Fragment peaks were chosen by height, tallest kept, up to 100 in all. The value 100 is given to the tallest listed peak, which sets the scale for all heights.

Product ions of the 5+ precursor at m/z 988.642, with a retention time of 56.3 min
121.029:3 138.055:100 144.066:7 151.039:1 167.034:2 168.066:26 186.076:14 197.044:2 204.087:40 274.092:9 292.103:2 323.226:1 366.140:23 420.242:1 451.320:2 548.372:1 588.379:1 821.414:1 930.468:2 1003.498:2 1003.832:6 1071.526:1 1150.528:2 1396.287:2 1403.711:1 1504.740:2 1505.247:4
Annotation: none made
Peptide: unidentified
Measured neutral mass: 4938.174 Da

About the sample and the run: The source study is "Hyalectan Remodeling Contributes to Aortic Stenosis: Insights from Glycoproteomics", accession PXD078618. The sample was obtained from Homo sapiens. Glycoproteomic profiling of human aortic valve leaflets to study extracellular matrix and proteoglycan (hyalectan) remodeling in calcific aortic valve disease. Control valves from transplant donors were compared with noncalcified and calcified regions of diseased valves, multiplexed by TMTpro labelling with a pooled reference channel. Sample conditions: material: aortic valve leaflet; extract: guanidine HCl extract, glycopeptide enriched (HILIC-Z); multiplexed groups: control valve, noncalcified and calcified regions of diseased valve, pooled reference. Enzyme: trypsin. Mass spectrometer: Orbitrap Ascend. Fragmentation method: HCD.